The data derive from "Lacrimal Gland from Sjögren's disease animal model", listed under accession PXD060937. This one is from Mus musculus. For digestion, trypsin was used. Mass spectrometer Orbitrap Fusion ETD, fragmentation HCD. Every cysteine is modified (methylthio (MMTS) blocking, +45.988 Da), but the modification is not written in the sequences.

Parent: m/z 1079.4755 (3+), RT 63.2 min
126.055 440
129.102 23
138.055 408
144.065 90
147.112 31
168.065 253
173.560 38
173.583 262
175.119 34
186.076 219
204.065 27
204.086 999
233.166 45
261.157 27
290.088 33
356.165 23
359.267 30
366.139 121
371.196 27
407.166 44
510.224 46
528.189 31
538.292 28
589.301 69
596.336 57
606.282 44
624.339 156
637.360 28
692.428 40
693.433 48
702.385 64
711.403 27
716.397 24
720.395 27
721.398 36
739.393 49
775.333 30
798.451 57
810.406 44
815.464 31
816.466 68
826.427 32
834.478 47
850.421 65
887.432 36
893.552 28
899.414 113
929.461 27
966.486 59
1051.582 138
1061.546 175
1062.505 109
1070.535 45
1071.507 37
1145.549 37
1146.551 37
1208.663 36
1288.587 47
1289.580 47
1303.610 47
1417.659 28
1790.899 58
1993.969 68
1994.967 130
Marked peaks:
mz,ion
147.11,y1 +K
538.29,y4 +EYV
637.36,y5 +V
929.46,y7 +EY
1145.55,y9 +SE
1303.61,y11 +GT
1417.66,y12 +N
261.16,b2 +LF
129.10,y1-H2O
233.17,a2
138.06,oxonium HexNAc fragment
144.07,oxonium HexNAc fragment
168.07,oxonium HexNAc-2H2O
186.08,oxonium HexNAc-H2O
204.09,oxonium HexNAc
366.14,oxonium HexHexNAc
528.19,oxonium Hex2HexNAc
1070.54,Y1+Fuc++
1790.90,Y0
1993.97,Y1
1146.55,y9 isotope
1994.97,Y1 isotope
Assignment: LFLNGTSEEYVEYVK plus an N-glycan near 1445 Da; its composition is open, taking the precursor as the M+1 isotope peak
How sure: 90%